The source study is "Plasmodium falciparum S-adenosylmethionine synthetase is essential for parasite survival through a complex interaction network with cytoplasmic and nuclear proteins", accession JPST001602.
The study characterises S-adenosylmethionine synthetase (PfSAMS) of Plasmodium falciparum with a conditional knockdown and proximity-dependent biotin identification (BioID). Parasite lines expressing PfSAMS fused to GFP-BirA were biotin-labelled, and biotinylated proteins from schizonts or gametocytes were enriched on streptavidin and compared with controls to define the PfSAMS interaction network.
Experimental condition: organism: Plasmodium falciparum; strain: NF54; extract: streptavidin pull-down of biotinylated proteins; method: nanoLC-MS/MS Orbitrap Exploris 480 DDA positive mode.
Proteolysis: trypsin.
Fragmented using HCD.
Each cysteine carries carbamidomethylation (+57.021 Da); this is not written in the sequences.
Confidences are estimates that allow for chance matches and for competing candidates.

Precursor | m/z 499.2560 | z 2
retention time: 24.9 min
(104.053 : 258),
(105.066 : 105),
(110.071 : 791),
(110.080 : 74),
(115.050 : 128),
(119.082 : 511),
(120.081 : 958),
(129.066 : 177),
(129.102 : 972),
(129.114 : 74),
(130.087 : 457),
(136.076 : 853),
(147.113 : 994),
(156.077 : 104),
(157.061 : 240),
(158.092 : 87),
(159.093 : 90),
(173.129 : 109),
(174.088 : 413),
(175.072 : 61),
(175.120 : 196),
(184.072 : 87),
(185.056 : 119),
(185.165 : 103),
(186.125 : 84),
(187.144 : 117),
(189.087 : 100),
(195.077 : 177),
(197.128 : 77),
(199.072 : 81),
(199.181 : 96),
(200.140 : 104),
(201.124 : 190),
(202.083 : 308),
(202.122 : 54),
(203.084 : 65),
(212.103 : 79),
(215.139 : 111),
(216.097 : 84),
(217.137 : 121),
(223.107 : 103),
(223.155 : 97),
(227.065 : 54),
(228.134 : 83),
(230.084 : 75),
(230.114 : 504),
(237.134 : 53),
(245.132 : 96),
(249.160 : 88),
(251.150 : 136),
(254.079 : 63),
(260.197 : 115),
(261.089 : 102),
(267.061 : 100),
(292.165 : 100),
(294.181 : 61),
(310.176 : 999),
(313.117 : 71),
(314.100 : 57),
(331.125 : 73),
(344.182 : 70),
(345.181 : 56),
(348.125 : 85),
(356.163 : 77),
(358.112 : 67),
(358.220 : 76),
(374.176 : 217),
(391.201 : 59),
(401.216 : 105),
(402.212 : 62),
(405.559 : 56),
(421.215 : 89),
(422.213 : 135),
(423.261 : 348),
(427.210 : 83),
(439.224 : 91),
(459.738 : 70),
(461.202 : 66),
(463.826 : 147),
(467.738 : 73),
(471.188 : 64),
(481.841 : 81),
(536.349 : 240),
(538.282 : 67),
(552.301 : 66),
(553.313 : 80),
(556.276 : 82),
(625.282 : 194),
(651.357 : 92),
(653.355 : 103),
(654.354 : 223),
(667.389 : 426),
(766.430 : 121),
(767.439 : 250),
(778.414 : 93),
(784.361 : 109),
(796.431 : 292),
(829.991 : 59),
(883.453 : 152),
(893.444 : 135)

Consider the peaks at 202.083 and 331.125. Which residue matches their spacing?
The difference is 129.042, which corresponds to glutamate (E), residue mass 129.043.

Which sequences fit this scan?
NSEMLLYK - 0.99

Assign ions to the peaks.
104.053 [imm M], 129.102 [y(1)-H2O], 130.087 [y(1)-NH3], 136.076 [imm Y], 147.113 [y(1)], 174.088 [a(2)], 184.072 [b(2)-H2O], 185.056 [b(2)-NH3], 202.083 [b(2)], 203.084 [b(2)+i], 292.165 [y(2)-H2O], 310.176 [y(2)], 313.117 [b(3)-H2O], 314.100 [b(3)-NH3], 331.125 [b(3)], 348.125 [int(SEM)], 356.163 [int(EML-H2O)], 374.176 [int(EML)], 423.261 [y(3)], 536.349 [y(4)], 667.389 [y(5)], 778.414 [y(6)-H2O], 796.431 [y(6)], 883.453 [y(7)]

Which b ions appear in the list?
b2 and b3.

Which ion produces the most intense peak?
Peak m/z 310.176 -> y(2): the last 2 residues (YK), charge 1+.

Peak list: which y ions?
y1, y2, y3, y4, y5, y6 and y7.